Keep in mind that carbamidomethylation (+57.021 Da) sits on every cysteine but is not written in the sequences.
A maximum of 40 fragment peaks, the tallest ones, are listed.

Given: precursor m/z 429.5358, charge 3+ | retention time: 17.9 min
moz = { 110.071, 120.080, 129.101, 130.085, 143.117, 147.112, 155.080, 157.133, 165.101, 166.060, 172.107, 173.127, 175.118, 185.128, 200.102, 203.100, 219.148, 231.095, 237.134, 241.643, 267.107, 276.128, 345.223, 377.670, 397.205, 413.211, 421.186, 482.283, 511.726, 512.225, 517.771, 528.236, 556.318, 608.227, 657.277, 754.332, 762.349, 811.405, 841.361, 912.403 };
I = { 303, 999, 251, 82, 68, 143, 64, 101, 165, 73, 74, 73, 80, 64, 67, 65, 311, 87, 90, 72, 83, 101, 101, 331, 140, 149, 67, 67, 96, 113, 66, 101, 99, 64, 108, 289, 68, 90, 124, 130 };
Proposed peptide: VFQASPEDHEK - very strong
Modifications: none | Chemical formula: C56H83N15O20 | Theoretical neutral mass: 1285.5939 Da | Mass error: -6.4 ppm | Share of listed intensity explained: 69% | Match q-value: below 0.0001 | Taxon: Homo sapiens | Observed mass: 1285.586 Da | Order taken from the database: V1-Q3, H9-E10
Assignments: y1 (147.11), y3 (413.21), y4 (528.24), y5 (657.28), y6 (754.33), y6++ (377.67), y7 (841.36), y7++ (421.19), y8 (912.40), y1-H2O (129.10), y1-NH3 (130.09), y9-H2O++ (511.73), y9-NH3++ (512.23), a2 (219.15), internal QA-CO (172.11), internal QA (200.10), internal HE (267.11), internal PEDHE (608.23), immonium H (110.07), immonium F (120.08)

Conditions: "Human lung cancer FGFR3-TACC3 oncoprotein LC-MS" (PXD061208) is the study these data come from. Derived from Homo sapiens. The study looks for interaction partners that may mediate oncogenesis driven by the FGFR3-TACC3 fusion in lung cancer. FLAG immunoprecipitates from A549 cells expressing FGFR3 or one of two FGFR3-TACC3 fusion variants (FTS, FTL) were analysed by label-free quantitative proteomics. Sample details: strain: A549; material: cell lysate immunoprecipitate; extract: anti-FLAG immunoprecipitation. Digest: trypsin. Recorded with HCD fragmentation (instrument: Orbitrap Exploris 480).